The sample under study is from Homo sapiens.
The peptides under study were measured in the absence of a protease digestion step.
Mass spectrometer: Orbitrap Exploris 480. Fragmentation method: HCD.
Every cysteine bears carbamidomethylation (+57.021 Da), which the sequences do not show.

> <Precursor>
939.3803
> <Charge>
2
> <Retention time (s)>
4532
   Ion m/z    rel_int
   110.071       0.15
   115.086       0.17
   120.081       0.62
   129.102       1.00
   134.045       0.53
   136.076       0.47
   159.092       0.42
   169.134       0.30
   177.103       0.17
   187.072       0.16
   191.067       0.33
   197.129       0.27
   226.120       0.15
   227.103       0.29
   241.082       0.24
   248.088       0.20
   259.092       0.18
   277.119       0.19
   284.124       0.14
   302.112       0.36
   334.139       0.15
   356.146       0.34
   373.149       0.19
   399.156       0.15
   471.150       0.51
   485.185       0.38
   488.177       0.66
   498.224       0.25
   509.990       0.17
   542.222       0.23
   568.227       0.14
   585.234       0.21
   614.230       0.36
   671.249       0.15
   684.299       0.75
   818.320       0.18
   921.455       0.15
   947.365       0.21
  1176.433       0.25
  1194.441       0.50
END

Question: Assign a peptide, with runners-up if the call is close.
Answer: WDADPVPEEEEGFEGGD
Conf.: very likely
Alternative assignments: none close

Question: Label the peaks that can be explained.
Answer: 134.045 -> y1 +D, 191.067 -> y2 +G, 248.088 -> y3 +G, 1194.441 -> y11, 302.112 -> b2 +WD, 373.149 -> b3 +A, 488.177 -> b4 +D, 585.234 -> b5 +P, 684.299 -> b6 +V, 1176.433 -> y11-18, 169.134 -> int PV-28, 187.072 -> int DA, 197.129 -> int PV, 227.103 -> int PE, 241.082 -> int EE-18, 259.092 -> int EE, 277.119 -> int FE, 284.124 -> int ADP, 334.139 -> int EGF, 356.146 -> int PEE, 485.185 -> int PEEE, 614.230 -> int PEEEE, 671.249 -> int PEEEEG, 120.081 -> immonium F, 159.092 -> immonium W